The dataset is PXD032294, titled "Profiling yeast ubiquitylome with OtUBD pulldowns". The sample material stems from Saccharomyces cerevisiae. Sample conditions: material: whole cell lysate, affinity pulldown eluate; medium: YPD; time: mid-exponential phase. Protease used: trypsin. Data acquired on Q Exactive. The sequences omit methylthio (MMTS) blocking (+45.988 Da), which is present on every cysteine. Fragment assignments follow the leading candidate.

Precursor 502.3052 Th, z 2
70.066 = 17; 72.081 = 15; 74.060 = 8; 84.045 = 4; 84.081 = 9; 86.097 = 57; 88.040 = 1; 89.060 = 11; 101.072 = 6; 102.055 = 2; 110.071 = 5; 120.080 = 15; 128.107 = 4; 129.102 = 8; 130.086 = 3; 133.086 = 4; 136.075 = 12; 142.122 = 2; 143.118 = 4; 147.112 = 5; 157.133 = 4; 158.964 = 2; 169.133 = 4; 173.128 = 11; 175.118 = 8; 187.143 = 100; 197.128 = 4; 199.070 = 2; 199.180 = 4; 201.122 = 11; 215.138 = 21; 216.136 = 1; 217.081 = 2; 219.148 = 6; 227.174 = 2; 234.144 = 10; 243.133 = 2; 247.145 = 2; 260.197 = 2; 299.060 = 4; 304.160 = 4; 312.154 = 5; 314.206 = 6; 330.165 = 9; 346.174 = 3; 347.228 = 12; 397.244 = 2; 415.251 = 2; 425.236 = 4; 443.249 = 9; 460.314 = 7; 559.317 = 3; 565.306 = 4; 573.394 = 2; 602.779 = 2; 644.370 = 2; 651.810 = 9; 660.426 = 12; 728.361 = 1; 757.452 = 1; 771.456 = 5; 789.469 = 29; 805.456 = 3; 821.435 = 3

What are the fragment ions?
147.11: y1+ +K
234.14: y2+ +S
347.23: y3+ +L
460.31: y4+ +I
573.39: y5+ +L
660.43: y6+ +S
789.47: y7+ +E
215.14: b2+ +TL
129.10: y1-H2O+
130.09: y1-NH3+
216.14: y2-H2O+
771.46: y7-H2O+
197.13: b2-H2O+
74.06: a1+
187.14: a2+
173.13: internal SL-CO
199.07: internal ES-H2O
199.18: internal LI-CO
201.12: internal SL
217.08: internal ES
227.17: internal LI
243.13: internal LE
312.15: internal LES-H2O
314.21: internal SLI
330.17: internal LES
443.25: internal LESL
84.05: E-H2O immonium
84.08: K-NH3 immonium
86.10: L/I immonium
102.06: E immonium

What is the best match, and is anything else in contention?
{"TLESLILSK": "99%"}

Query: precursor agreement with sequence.
Calc. m/z 502.3053, error -0.3 ppm.